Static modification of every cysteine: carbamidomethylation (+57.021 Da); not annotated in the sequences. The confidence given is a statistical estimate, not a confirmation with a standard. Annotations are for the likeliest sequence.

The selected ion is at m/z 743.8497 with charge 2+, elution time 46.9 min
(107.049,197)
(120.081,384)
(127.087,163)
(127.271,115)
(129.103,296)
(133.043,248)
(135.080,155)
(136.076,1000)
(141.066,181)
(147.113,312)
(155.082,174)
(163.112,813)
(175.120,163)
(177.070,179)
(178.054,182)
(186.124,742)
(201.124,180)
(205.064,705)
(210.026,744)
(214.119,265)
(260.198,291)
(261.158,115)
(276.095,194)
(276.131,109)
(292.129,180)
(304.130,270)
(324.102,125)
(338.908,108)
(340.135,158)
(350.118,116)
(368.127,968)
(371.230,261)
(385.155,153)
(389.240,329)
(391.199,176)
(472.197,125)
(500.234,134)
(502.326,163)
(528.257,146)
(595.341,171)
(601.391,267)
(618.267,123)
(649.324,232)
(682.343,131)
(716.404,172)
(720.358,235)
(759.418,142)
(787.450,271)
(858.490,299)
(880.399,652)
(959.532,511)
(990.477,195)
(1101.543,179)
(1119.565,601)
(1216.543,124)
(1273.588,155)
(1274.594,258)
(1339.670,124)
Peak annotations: y1-18 (129.103), imm(C(cam)) (133.043), imm(Y) (136.076), b2-64 (141.066), y1 (147.113), a2 (177.070), b2 (205.064), y2 (260.198), b3-64 (304.130), YC internal (324.102), a3 (340.135), b3-18 (350.118), b3 (368.127), y3-18 (371.230), y3 (389.240), y4 (502.326), y5 (601.391), y7 (787.450), y8 (858.490), y9 (959.532), y10-18 (1101.543), y10 (1119.565), y12 (1339.670)
Assignment: M[Oxidation]GYCTAADVIELK
Conf.: secure
Alternative assignments: none
Formula: C63H103N15O22S2
Theoretical neutral mass: 1485.6844 Da
Precursor error: +0.3 ppm
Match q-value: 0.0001

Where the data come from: Digest: trypsin. Measured on Q Exactive (HCD).